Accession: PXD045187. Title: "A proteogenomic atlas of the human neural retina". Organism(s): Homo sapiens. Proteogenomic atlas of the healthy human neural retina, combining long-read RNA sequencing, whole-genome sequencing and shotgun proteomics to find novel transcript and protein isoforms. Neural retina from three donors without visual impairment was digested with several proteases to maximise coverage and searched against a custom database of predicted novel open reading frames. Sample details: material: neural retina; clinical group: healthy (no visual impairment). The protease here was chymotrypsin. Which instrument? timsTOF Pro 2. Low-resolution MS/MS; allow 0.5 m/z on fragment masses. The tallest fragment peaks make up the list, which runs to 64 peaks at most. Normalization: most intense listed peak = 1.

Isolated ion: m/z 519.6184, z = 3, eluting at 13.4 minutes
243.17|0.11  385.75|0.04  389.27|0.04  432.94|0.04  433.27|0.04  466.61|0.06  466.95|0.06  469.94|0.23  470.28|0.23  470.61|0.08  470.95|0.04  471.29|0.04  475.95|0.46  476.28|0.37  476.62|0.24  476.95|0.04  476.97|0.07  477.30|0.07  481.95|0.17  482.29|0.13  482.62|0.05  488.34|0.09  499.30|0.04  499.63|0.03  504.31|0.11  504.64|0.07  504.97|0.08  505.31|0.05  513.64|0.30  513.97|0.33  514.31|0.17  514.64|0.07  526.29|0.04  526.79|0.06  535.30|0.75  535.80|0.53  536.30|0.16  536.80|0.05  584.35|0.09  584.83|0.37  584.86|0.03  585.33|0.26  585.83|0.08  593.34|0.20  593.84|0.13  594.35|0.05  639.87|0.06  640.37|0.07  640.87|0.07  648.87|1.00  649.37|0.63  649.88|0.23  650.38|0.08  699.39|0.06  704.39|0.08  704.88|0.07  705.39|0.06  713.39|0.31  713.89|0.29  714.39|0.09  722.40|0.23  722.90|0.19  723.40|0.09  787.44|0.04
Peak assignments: {"b2": 243.17, "y3": 389.27, "b12³⁺": 475.95, "y4": 488.34, "b9²⁺": 535.30, "b10²⁺": 584.83, "b11²⁺": 648.87, "b12-H2O²⁺": 704.39, "b12²⁺": 713.39, "y7": 787.44}
Likeliest peptide: ELRNRTPSDVKEL (99%)
PTMs: none | Formula: C65H113N21O23 | Precursor mass error: +1.0 ppm | Share of listed intensity explained: 31% | Bonds covered: 6 of 12 | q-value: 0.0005